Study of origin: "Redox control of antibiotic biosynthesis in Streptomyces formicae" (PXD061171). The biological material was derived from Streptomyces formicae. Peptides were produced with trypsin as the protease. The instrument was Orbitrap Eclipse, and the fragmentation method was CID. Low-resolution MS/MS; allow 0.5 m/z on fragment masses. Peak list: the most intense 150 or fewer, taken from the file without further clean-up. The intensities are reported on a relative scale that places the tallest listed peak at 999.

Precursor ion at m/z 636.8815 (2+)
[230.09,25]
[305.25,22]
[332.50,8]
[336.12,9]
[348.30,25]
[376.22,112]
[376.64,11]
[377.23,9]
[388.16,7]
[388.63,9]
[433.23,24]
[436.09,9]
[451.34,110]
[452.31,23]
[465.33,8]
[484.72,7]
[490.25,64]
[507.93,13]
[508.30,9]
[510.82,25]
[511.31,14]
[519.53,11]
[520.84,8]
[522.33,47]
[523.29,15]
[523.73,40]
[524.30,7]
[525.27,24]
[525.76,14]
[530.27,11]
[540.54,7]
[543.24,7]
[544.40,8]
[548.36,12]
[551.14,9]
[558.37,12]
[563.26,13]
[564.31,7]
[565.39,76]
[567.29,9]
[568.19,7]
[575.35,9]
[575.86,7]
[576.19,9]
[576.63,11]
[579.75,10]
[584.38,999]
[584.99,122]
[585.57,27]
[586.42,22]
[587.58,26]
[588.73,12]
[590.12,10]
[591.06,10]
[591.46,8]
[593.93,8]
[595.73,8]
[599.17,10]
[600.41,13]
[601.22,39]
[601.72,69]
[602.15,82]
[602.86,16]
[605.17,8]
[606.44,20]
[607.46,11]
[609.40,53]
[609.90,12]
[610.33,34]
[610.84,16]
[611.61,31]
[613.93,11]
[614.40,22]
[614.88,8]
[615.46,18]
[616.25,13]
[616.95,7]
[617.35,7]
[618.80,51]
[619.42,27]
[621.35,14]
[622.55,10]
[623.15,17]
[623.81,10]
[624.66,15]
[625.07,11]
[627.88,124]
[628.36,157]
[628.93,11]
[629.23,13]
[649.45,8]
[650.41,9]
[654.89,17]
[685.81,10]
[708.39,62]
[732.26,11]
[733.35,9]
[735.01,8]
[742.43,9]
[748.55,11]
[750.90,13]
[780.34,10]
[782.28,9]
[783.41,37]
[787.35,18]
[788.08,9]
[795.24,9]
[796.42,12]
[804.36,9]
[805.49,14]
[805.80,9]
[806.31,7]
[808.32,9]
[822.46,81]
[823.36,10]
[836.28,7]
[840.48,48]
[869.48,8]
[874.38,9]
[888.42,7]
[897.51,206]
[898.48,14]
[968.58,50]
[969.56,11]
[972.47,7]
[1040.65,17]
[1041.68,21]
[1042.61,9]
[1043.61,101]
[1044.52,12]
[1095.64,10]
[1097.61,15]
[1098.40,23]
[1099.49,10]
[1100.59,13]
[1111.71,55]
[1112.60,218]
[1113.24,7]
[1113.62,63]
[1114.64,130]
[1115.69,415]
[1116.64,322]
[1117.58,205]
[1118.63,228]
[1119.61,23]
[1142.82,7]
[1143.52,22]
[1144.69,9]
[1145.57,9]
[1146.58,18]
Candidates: {"(+304.21)-AGGFANK(+304.21)": "95%"}
Mass error: +0.1 ppm | Share of listed intensity explained: 18% | Cleavages seen: 5 of 6 | Protein: CTP synthase (pyrG, A0A291Q5H8) | Location: 326-332 | Organism: Streptomyces formicae | Residues whose order the peaks leave open: F4-A5
Ion assignments:
451.34 → y1
565.39 → y2
783.41 → y4
840.48 → y5
897.51 → y6
376.22 → b1
433.23 → b2
490.25 → b3
708.39 → b5
822.46 → b6
348.30 → a1
609.40 → a4
627.88 → precursor-H2O²⁺
452.31 → y1+i
823.36 → b6+i
898.48 → y6+i